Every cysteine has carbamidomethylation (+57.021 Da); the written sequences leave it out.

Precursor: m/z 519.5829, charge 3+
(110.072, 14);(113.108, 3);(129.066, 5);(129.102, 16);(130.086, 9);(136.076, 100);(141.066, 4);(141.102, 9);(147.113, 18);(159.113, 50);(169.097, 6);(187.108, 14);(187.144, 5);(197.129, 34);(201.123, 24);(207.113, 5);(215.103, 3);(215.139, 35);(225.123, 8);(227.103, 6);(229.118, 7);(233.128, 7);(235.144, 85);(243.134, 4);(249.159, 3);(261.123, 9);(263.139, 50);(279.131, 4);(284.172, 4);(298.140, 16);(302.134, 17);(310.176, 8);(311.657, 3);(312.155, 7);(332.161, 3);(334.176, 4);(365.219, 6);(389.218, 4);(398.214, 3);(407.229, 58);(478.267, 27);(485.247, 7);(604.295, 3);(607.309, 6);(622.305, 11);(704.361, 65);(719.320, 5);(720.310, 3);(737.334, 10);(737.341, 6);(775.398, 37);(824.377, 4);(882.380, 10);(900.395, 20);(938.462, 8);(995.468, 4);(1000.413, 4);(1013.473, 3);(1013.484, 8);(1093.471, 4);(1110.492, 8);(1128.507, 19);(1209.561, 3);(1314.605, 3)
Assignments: 147.113 [y1], 284.172 [y2], 398.214 [y3], 485.247 [y4], 622.305 [y5], 311.657 [y5^2], 737.334 [y6], 900.395 [y7], 1013.484 [y8], 1128.507 [y9], 1314.605 [y11], 243.134 [b2], 129.102 [y1-H2O], 130.086 [y1-NH3], 604.295 [y5-H2O], 719.320 [y6-H2O], 720.310 [y6-NH3], 882.380 [y7-H2O], 995.468 [y8-H2O], 1110.492 [y9-H2O], 1209.561 [y10-H2O], 225.123 [b2-H2O], 312.155 [b3-H2O], 215.139 [a2], 302.134 [SVD internal], 110.072 [immonium H], 136.076 [immonium Y]
Rank 1: ELSVDLYDHSNHK
Reliability: 0.99
Other contenders: none found
Monoisotopic mass: 1555.7267 Da
Precursor error: +0.1 ppm
Explained intensity: 37%
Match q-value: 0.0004

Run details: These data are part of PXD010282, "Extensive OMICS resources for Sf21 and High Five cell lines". Species in the dataset: Spodoptera frugiperda and Trichoplusia ni. Experimental condition: strain: Sf21; material: cells; extract: tryptic peptides, high pH reversed-phase prefractionated; method: MaxQuant Andromeda peak list, HCD FTMS. enzyme=trypsin. These are deconvoluted peaks, so an ion of higher charge, the precursor included, can appear at its 1+ m/z.